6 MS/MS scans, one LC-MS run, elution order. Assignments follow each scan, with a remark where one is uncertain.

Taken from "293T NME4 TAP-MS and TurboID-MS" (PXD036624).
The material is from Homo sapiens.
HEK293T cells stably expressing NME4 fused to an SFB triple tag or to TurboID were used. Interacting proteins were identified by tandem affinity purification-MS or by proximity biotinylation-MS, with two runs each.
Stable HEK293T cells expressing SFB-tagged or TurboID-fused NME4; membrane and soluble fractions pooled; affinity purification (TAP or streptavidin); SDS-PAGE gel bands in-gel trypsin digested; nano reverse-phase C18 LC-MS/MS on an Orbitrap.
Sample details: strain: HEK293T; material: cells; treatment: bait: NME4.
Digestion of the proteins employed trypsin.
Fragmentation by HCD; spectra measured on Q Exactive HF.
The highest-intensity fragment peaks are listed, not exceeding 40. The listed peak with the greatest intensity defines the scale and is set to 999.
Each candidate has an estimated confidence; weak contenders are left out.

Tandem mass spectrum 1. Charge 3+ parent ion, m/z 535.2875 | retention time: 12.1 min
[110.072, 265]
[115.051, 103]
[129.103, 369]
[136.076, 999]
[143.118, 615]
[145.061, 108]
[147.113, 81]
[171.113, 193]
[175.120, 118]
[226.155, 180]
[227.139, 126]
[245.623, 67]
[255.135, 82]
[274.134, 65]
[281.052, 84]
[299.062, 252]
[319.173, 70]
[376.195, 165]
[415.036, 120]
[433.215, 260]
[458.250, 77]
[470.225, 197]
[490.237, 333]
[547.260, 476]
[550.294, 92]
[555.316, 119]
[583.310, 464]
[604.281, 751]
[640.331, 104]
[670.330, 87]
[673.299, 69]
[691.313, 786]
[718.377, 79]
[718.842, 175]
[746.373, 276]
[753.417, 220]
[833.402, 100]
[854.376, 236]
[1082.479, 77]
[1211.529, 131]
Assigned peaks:
110.072  imm. H
129.103  y1-H2O+
147.113  y1+
227.139  a2+
255.135  b2+
458.250  y7++
550.294  y9++
ID: [+26.0157]-DLLHPSPEEEKRK (confidence 30%)

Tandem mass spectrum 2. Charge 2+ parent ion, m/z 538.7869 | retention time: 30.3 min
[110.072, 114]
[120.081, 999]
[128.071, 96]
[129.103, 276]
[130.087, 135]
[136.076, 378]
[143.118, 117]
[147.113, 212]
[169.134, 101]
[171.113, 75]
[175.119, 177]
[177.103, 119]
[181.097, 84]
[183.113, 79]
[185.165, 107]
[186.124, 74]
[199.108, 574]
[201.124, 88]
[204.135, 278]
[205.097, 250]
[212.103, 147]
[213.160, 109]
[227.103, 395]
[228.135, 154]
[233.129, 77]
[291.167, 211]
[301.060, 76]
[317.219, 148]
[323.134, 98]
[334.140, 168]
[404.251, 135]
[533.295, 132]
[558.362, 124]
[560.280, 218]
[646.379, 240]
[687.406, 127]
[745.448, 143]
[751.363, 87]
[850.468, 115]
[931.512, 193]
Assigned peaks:
128.071  a1+
129.103  y1-H2O+
130.087  y1-NH3+
136.076  imm. Y
147.113  y1+
186.124  y2-H2O+
199.108  a2+
204.135  y2+
227.103  b2+
317.219  y3+
558.362  y6+
687.406  y7+
850.468  y8+
ID: [+26.0157]-EAYEAGLIGK (confidence 90%)
Calculated mass: 1075.5550 Da | Precursor mass error: +4.0 ppm | Protein match: NADH dehydrogenase [ubiquinone] flavoprotein 1, mitochondrial (NDUFV1, P49821) | Location: 175-184

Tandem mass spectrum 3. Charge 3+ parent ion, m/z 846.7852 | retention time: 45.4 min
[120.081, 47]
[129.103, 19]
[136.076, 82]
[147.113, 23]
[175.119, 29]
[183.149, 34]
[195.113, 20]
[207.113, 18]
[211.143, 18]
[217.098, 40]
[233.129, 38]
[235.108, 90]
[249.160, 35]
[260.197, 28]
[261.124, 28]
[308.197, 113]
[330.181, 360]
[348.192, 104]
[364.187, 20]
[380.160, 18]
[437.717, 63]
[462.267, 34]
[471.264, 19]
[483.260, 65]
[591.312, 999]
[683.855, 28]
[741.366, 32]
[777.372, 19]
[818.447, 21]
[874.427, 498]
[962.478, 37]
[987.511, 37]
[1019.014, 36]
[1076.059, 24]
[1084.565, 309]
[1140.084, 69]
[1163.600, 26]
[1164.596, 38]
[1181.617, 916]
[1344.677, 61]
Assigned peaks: none
ID: unassigned

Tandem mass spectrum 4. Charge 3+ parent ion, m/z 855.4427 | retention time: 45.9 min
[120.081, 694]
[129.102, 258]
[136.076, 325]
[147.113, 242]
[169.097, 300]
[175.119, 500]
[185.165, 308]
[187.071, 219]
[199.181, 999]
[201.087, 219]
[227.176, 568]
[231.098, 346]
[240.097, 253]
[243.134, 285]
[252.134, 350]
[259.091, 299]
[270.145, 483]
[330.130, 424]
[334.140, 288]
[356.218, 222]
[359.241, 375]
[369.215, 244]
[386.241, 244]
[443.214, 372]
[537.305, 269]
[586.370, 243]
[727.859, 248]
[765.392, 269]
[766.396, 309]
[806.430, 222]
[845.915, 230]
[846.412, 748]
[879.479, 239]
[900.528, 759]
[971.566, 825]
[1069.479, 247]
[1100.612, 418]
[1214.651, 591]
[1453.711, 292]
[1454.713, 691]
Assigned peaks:
120.081  imm. F
136.076  imm. Y
175.119  y1+
334.140  int(GEF)
359.241  y3+
586.370  y5+
900.528  y8+
971.566  y9+
1100.612  y10+
1214.651  y11+
ID: AAYIYIRGEFYNEASNLQVAIR as its M+3 isotope (confidence 75%); AAYIYIRGEFYN[+0.9840]EASNLQVAIR as its M+2 isotope (confidence 15%)
Protein match: NADH dehydrogenase [ubiquinone] flavoprotein 1, mitochondrial (NDUFV1, P49821) | Location: 153-174

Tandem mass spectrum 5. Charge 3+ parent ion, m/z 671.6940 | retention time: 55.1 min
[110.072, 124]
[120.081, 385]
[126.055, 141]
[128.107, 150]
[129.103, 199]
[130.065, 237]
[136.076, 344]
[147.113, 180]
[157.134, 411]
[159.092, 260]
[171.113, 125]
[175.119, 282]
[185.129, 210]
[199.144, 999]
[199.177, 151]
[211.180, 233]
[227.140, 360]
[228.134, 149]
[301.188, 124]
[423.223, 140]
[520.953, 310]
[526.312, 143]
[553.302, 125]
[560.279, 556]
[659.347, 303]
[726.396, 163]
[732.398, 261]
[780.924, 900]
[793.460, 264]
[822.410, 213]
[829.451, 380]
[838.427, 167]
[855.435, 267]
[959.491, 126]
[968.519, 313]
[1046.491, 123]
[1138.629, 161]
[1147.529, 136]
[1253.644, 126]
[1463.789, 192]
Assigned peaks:
110.072  imm. H
171.113  int(AV)
175.119  y1+
199.144  a2+
227.140  b2+
423.223  int(PPLD)
526.312  y4+
553.302  y15+++
726.396  y6+
732.398  y13++
780.924  y14++
829.451  y15++
855.435  y7+
968.519  y8+
1138.629  y10+
1253.644  y11+
1463.789  y13+
ID: [+42.0106]-AIEPPPLDAVIEAEHTLR (confidence 75%)

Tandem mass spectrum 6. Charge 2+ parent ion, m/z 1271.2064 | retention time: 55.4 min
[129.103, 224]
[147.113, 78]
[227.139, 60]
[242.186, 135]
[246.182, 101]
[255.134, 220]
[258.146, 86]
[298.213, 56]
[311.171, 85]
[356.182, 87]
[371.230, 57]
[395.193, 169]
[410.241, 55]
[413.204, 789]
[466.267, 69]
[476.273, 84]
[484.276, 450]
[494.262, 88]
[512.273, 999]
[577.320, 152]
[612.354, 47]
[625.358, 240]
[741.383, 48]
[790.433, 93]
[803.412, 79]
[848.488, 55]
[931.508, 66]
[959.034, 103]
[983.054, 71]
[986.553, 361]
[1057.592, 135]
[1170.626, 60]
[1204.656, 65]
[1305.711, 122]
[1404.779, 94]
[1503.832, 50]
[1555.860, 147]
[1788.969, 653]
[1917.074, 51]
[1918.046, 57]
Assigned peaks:
129.103  y1-H2O+
147.113  y1+
227.139  a2+
242.186  int(LK)
246.182  y2+
255.134  b2+
258.146  int(TGV)
311.171  int(PVN)
356.182  b3+
371.230  int(TGVL)
395.193  b4-H2O+
410.241  int(PVNV)
413.204  b4+
476.273  y4+
484.276  a5+
494.262  b5-H2O+
512.273  b5+
577.320  y5+
625.358  b6+
790.433  y7+
959.034  y18++
983.054  b19++
986.553  y9+
1057.592  y10+
1204.656  y11+
1305.711  y12+
1404.779  y13+
1503.832  y14+
1555.860  b15+
1788.969  y17+
1917.074  y18+
ID: [+26.0157]-VETGVLKPGMVVTFAPVNVTTEVK (confidence 90%)
Calculated mass: 2540.3924 Da | Precursor mass error: +2.3 ppm